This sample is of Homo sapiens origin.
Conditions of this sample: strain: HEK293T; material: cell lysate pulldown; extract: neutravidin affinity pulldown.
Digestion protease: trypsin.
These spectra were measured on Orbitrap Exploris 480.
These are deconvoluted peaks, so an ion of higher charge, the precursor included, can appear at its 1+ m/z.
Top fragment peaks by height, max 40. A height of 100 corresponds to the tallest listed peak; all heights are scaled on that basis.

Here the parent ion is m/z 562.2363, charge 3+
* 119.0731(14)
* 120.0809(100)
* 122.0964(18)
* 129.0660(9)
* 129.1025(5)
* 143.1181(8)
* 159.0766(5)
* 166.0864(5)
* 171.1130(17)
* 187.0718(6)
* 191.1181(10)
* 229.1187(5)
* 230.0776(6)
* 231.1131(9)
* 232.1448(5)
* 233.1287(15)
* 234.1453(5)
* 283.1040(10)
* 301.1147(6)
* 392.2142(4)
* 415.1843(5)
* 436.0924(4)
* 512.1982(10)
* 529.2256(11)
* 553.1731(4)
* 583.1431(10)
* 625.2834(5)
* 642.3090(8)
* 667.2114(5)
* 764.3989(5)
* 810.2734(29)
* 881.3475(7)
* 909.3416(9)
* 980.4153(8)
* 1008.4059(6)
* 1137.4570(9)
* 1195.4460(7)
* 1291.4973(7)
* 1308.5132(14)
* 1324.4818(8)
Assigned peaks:
b12	1308.5132
y9	909.3416
b12-17	1291.4973
b3^2	166.0864
y2-18	159.0766
Match: KSDNSRSSDEDSQATG isolated at M+1 (long shot, 35%) / KSDN[Deamidated]SRSSDEDSQATG (long shot, 15%)
The 1 Da shift has two readings: isotope or deamidation.
Measured neutral mass: 1683.687 Da (M+1 peak)